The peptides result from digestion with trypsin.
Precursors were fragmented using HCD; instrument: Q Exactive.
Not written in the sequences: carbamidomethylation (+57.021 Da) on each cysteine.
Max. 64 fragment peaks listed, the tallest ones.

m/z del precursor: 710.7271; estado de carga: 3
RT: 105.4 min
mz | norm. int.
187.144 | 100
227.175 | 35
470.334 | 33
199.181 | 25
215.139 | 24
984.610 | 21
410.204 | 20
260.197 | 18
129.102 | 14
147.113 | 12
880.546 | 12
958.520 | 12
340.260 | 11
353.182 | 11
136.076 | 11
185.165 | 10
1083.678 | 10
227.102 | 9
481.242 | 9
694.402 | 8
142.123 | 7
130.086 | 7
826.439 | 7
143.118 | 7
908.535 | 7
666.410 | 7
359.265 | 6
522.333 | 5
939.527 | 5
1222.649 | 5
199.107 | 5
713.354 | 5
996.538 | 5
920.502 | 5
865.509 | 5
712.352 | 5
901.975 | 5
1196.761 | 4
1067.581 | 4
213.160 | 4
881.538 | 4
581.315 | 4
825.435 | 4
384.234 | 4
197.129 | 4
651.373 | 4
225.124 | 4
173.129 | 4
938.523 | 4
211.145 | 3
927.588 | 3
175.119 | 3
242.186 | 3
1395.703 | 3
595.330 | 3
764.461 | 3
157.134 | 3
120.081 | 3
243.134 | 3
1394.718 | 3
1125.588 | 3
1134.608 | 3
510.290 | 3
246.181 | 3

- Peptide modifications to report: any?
  No.

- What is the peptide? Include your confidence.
  TIIGGRPGGVPEMTLEYVLK (prob. 99%)

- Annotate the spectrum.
  187.144 is a2+, 215.139 is b2+, 260.197 is y2+, 129.102 is y1-H2O+, 147.113 is y1+, 958.520 is y18++, 136.076 is immonium Y, 130.086 is y1-NH3+, 908.535 is b10+, 359.265 is y3+, 522.333 is y4+, 1222.649 is y10+, 996.538 is y8+, 865.509 is y7+, 901.975 is y17++, 384.234 is int IGGR, 197.129 is b2-H2O+, 651.373 is y5+, 242.186 is y2-H2O+, 764.461 is y6+, 1125.588 is y9+